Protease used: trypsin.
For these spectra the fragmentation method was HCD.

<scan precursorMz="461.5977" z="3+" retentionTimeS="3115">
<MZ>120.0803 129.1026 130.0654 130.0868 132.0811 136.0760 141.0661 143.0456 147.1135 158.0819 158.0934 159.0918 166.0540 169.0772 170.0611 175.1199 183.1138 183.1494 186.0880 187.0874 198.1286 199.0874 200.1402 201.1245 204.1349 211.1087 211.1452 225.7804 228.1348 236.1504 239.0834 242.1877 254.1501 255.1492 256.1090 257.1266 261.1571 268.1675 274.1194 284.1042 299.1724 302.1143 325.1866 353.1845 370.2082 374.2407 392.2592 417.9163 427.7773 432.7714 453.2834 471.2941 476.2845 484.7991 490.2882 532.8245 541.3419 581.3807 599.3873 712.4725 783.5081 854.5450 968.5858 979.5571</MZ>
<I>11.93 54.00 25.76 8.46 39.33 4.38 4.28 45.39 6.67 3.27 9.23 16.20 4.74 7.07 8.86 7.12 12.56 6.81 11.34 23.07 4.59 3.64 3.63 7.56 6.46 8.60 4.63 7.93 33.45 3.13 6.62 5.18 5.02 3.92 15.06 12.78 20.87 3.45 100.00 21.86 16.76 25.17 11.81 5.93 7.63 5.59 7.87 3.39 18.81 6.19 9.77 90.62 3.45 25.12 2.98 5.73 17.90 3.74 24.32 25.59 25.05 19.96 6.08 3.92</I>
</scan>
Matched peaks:
- y1 +K, 147.1135
- y2 +G, 204.1349
- y3 +G, 261.1571
- y4 +L, 374.2407
- y5 +P, 471.2941
- y5²⁺, 236.1504
- y6 +K, 599.3873
- y7 +L, 712.4725
- y8 +A, 783.5081
- y8²⁺, 392.2592
- y9 +A, 854.5450
- y9²⁺, 427.7773
- y10 +N, 968.5858
- y10²⁺, 484.7991
- y11²⁺ +L, 541.3419
- b2 +DW, 302.1143
- y1-H2O, 129.1026
- y1-NH3, 130.0868
- y10-NH3²⁺, 476.2845
- y11-NH3²⁺, 532.8245
- b2-H2O, 284.1042
- a2, 274.1194
- int(NA-CO), 158.0934
- int(PL-CO), 183.1494
- int(NA), 186.0880
- int(LN-CO), 200.1402
- int(PL), 211.1452
- int(LN), 228.1348
- int(LK), 242.1877
- int(NAA), 257.1266
- int(PLG), 268.1675
- int(LNA), 299.1724
- int(PLGG), 325.1866
- int(LNAA), 370.2082
- imm(W), 159.0918
Sequences that fit:
1. DWLNAALKPLGGK, firm
Calculated mass: 1381.7718 Da
Precursor error: -0.4 ppm
Explained intensity: 69%
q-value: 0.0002
Observed mass: 1381.771 Da